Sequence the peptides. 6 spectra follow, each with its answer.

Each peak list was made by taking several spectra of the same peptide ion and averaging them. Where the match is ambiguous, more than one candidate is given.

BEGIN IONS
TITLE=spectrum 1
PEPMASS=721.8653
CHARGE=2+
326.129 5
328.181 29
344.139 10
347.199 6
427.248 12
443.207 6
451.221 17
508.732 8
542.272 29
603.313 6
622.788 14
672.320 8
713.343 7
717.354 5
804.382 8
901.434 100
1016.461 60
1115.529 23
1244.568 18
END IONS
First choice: VVEVDPSNQQATR
Match confidence: 99%
Mods: none
Peak assignments:
347.199: y3+
603.313: y5+
717.354: y6+
804.382: y7+
901.434: y8+
451.221: y8++
1016.461: y9+
508.732: y9++
1115.529: y10+
1244.568: y11+
622.788: y11++
672.320: y12++
328.181: b3+
427.248: b4+
542.272: b5+
713.343: parent-NH3++
326.129: internal-EVD-H2O
344.139: internal-EVD
443.207: internal-VEVD

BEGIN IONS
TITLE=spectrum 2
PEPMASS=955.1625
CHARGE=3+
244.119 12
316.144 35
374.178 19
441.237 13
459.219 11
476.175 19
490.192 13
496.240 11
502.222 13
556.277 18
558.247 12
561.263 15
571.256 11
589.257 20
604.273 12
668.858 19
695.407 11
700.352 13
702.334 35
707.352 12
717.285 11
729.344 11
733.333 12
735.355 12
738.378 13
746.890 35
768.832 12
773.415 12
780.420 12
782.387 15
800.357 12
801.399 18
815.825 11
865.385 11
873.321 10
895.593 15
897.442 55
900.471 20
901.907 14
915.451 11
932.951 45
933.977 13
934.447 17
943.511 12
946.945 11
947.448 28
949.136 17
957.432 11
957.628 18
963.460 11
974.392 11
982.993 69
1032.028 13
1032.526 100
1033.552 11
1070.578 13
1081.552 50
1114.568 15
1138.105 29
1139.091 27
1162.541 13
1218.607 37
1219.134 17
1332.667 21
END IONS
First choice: VTDIC[Carbamidomethyl]IVVVAADDGVRPQTSEAIAHAR
Match confidence: 90%
Mods: carbamidomethylation on C5
Peak assignments:
668.858: y12++
746.890: y14++
897.442: y17++
932.951: y18++
1032.028: y20++
1081.552: y21++
1138.105: y22++
316.144: b3+
589.257: b5+
702.334: b6+
801.399: b7+
900.471: b8+
1070.578: b10+
738.378: y14-NH3++
571.256: b5-H2O+
561.263: a5+
773.415: a7+
949.136: parent-H2O+++
490.192: internal-TDIC[Carbamidomethyl]
502.222: internal-DIC[Carbamidomethyl]I

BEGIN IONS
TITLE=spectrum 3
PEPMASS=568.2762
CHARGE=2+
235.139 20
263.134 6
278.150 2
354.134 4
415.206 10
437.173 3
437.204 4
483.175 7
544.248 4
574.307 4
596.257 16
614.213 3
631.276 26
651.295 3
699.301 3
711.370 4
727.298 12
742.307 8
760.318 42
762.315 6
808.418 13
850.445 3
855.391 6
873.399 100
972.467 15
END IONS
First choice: YVLESEHMK
Match confidence: 99%
Mods: none
Peak assignments:
278.150: y2+
415.206: y3+
544.248: y4+
631.276: y5+
760.318: y6+
873.399: y7+
437.204: y7++
972.467: y8+
263.134: b2+
742.307: y6-H2O+
855.391: y7-H2O+
235.139: a2+
354.134: internal-SEH
483.175: internal-ESEH

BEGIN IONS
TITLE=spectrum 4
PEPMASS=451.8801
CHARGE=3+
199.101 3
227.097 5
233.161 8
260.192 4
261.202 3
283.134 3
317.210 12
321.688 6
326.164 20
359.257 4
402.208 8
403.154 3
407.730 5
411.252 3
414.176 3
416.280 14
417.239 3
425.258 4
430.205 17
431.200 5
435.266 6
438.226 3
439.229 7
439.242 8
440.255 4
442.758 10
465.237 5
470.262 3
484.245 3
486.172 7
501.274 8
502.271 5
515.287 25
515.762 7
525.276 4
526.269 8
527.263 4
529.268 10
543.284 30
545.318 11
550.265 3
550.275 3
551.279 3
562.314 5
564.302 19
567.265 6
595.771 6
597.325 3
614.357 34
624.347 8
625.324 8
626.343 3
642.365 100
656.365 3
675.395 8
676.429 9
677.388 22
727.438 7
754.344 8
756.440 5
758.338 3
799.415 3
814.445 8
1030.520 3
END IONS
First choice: YC[Carbamidomethyl]TDHLELFR
Match confidence: 90%
Mods: carbamidomethylation on C2
Peak assignments:
435.266: y3+
564.302: y4+
677.388: y5+
814.445: y6+
407.730: y6++
465.237: y7++
1030.520: y8+
515.762: y8++
595.771: y9++

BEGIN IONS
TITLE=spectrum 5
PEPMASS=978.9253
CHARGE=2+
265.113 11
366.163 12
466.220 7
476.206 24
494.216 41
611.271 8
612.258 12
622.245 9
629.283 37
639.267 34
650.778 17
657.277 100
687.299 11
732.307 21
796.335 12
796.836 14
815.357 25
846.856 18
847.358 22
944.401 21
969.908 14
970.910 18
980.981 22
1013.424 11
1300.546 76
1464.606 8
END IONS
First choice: TYTQYPC[Carbamidomethyl]VEGAEYYGR
Match confidence: 90%
Mods: carbamidomethylation on C7
Peak assignments:
687.299: y5+
815.357: y7+
944.401: y8+
1300.546: y11+
650.778: y11++
732.307: y12++
796.335: y13++
846.856: y14++
265.113: b2+
366.163: b3+
494.216: b4+
657.277: b5+
1013.424: b8+
476.206: b4-H2O+
639.267: b5-H2O+
466.220: a4+
629.283: a5+
969.908: parent-H2O++
796.836: y13++ 13C
847.358: y14++ 13C

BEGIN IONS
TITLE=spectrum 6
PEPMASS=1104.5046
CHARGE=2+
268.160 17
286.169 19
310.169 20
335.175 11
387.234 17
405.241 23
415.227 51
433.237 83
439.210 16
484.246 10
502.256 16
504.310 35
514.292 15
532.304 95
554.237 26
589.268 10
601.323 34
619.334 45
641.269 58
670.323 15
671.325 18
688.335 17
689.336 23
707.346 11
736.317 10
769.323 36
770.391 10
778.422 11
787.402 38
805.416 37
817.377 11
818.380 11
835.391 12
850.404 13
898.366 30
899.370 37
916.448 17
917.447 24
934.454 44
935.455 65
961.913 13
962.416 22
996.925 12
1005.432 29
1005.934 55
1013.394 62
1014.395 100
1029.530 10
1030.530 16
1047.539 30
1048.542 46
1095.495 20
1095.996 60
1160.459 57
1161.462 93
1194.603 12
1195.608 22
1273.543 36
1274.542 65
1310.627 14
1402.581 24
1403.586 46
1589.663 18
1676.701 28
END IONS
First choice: VVSFVSWELFDEQ[Deamidated]SDEYK
Match confidence: 99%
Mods: deamidation on Q13
Peak assignments:
310.169: y2+
439.210: y3+
554.237: y4+
641.269: y5+
899.370: y7+
1014.395: y8+
1161.462: y9+
1274.542: y10+
1403.586: y11+
1589.663: y12+
1676.701: y13+
961.913: y15++
1005.432: y16++
286.169: b3+
433.237: b4+
532.304: b5+
619.334: b6+
805.416: b7+
934.454: b8+
1047.539: b9+
1194.603: b10+
996.925: y16-NH3++
268.160: b3-H2O+
415.227: b4-H2O+
514.292: b5-H2O+
601.323: b6-H2O+
787.402: b7-H2O+
916.448: b8-H2O+
1029.530: b9-H2O+
405.241: a4+
504.310: a5+
1095.495: parent-H2O++
1095.996: parent-NH3++
962.416: y15++ 13C
1005.934: y16++ 13C

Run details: Taxonomy: Zea mays. Fragmentation was carried out by CID.